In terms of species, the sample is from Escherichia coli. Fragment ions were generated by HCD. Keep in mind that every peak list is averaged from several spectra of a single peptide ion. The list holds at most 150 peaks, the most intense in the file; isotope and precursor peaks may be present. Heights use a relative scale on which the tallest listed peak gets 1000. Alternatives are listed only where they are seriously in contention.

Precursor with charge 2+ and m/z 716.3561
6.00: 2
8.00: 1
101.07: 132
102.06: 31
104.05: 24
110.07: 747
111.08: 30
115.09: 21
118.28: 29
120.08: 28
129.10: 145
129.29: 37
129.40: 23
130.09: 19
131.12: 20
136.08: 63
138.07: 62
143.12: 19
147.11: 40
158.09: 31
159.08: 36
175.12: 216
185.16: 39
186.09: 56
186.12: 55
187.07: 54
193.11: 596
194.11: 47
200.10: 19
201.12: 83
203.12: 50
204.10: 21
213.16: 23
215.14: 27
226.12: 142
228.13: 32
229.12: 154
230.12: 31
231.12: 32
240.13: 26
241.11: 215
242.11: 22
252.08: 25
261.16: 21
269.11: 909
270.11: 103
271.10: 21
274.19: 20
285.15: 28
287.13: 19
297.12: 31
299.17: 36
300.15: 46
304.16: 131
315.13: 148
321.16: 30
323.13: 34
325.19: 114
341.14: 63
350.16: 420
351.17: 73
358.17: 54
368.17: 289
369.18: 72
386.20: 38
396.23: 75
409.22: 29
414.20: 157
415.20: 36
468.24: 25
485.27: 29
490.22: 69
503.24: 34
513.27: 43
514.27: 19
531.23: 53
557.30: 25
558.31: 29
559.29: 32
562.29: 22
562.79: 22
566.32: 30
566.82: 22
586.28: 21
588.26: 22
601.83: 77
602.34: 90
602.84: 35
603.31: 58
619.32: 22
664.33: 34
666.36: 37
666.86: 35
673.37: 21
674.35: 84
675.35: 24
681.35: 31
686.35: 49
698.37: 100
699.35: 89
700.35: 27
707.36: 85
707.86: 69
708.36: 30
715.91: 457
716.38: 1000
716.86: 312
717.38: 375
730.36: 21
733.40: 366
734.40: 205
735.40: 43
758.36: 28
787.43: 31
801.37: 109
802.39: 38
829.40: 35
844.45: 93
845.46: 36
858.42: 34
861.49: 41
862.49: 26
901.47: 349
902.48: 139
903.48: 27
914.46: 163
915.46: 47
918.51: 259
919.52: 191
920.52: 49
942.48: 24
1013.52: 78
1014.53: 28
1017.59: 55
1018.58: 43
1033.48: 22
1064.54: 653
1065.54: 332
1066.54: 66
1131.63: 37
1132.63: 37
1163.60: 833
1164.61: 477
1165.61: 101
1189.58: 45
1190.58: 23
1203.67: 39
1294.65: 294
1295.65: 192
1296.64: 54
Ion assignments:
| m/z | ion |
|---|---|
| 175.12 | y1 +R |
| 304.16 | y2 +E |
| 490.22 | y4 +GE |
| 603.31 | y5 +I |
| 674.35 | y6 +A |
| 787.43 | y7 +L |
| 844.45 | y8 +G |
| 901.47 | y9 +G |
| 1064.54 | y10 +Y |
| 1163.60 | y11 +V |
| 1294.65 | y12 +M |
| 269.11 | b2 +HM |
| 368.17 | b3 +V |
| 588.26 | b5 +YG |
| 758.36 | b7 +GL |
| 829.40 | b8 +A |
| 942.48 | b9 +I |
| 158.09 | y1-NH3 |
| 287.13 | y2-NH3 |
| 415.20 | y3-H2O |
| 586.28 | y5-NH3 |
| 350.16 | b3-H2O |
| 241.11 | a2 |
| 730.36 | a7 |
| 707.36 | precursor-H2O++ |
| 159.08 | int(GE-CO) |
| 187.07 | int(GE) |
| 203.12 | int(MV-CO) |
| 228.13 | int(GGL) |
| 231.12 | int(MV) |
| 299.17 | int(GGLA) |
| 300.15 | int(IGE) |
| 102.06 | immonium E |
| 104.05 | immonium M |
| 110.07 | immonium H |
| 136.08 | immonium Y |
| 111.08 | immonium H isotope |
| 242.11 | a2 isotope |
| 270.11 | b2 isotope |
| 351.17 | b3-H2O isotope |
| 369.18 | b3 isotope |
| 675.35 | y6 isotope |
| 707.86 | precursor-H2O++ isotope |
| 708.36 | precursor-H2O++ 2nd isotope |
| 845.46 | y8 isotope |
| 902.48 | y9 isotope |
| 903.48 | y9 2nd isotope |
| 1065.54 | y10 isotope |
| 1066.54 | y10 2nd isotope |
| 1164.61 | y11 isotope |
| 1165.61 | y11 2nd isotope |
| 1295.65 | y12 isotope |
| 1296.64 | y12 2nd isotope |
Candidates, best first:
#1 HMVYGGLAIGEER (prob. 0.99)
Theoretical neutral mass: 1430.6976 Da
Matched intensity: 50%
Source protein: Protein FixB (fixB, P31574)
Residues: 125-137
Species: Escherichia coli